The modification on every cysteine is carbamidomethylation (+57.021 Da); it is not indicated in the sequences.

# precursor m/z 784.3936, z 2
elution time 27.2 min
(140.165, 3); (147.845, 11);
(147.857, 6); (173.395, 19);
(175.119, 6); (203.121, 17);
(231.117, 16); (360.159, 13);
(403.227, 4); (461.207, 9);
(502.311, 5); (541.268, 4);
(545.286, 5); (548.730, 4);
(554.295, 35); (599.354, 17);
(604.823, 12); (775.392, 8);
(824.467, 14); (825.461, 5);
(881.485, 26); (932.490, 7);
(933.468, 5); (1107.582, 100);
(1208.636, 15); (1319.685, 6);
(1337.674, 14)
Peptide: MVETPEGPQPVEVR (prob. 99%)
PTMs: none; Chemical formula: C67H110N18O23S; Error: +0.9 ppm; Matched intensity: 81%; Bond coverage: 8 of 13; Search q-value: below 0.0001; Source protein: Uncharacterized protein (FEAC_01460, A0A0D8FYK0); Residues: 41-54; Neutral mass: 1566.773 Da; Cleavage: one end was not made by the enzyme
Fragment assignments:
175.119	y(1)
203.121	a(2)
231.117	b(2)
360.159	b(3)
403.227	y(3)
461.207	b(4)
545.286	y(10)-H2O²⁺
554.295	y(10)²⁺
599.354	y(5)
604.823	y(11)²⁺
775.392	precursor-H2O²⁺
824.467	y(7)
881.485	y(8)
1107.582	y(10)
1208.636	y(11)
1337.674	y(12)

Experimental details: The biological source of the sample is Ferrimicrobium acidiphilum DSM 19497. The sample: run type: fraction series; strain: DSM 19497; material: cells; fraction: basic reverse phase fraction 05. Proteins were digested with trypsin. Fragmentation: HCD; instrument: Orbitrap Fusion.